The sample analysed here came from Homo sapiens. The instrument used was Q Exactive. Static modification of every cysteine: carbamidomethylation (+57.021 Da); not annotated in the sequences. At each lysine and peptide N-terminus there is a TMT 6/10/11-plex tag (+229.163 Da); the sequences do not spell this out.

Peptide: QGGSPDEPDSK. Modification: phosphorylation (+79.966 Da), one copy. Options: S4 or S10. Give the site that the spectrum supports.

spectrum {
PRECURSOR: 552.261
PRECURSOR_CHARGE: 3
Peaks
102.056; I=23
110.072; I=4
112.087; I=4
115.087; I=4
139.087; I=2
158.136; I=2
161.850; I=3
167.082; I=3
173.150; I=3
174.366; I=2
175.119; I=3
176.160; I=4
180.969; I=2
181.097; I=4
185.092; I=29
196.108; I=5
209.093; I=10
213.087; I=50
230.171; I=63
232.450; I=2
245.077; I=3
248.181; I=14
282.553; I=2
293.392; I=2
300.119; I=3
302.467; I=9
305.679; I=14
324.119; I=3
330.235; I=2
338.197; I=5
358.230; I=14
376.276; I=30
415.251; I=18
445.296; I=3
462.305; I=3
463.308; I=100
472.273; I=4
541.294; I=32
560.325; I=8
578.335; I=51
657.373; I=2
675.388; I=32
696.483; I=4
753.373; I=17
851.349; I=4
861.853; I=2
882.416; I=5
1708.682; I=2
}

The site that agrees with y2 at 463.308, y3 at 578.335 and y4 at 675.388 is S4 and not S10. QGGS[Phospho]PDEPDSK, modified at S4.

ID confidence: 99%
Explained peaks:
imm(E): 102.056
int(PD-CO): 185.092
int(PD): 213.087
intact tag: 230.171
int(DE): 245.077
int(PDS): 300.119
a1: 330.235
y4^2: 338.197
b1: 358.230
y1: 376.276
b2: 415.251
y2-H2O: 445.296
y2: 463.308
b3: 472.273
b4-H3PO4: 541.294
y3-H2O: 560.325
y3: 578.335
y4-H2O: 657.373
y4: 675.388
b6-H3PO4: 753.373
b6: 851.349
b7-H3PO4: 882.416